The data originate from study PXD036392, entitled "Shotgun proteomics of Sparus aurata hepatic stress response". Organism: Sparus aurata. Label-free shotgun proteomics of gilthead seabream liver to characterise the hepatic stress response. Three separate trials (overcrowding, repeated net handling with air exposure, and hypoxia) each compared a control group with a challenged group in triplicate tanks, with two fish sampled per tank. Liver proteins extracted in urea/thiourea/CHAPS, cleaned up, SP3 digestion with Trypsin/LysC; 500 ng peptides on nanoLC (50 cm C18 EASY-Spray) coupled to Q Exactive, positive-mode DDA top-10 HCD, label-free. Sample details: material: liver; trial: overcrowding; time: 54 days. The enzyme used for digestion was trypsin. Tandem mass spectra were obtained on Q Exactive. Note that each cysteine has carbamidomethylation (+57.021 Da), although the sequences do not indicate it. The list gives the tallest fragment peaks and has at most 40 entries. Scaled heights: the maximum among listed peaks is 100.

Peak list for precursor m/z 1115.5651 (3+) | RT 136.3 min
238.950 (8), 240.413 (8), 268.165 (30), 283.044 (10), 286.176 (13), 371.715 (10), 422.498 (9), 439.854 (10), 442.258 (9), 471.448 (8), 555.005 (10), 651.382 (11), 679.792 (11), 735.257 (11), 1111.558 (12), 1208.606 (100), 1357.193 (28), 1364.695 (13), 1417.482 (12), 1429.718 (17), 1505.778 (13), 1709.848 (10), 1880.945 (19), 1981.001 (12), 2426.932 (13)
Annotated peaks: {"y(11)": 1208.606, "b(3)-H2O": 268.165, "y(26) 2+": 1357.193, "y(18)": 1880.945, "y(13)": 1364.695, "b(3)": 286.176, "b(20)": 1981.001, "y(10)": 1111.558, "y(5)": 651.382}
Best hit: ITAMAGSPSPLTTHVLNTGMGVPGSNMALSLYR
Confidence: 0.60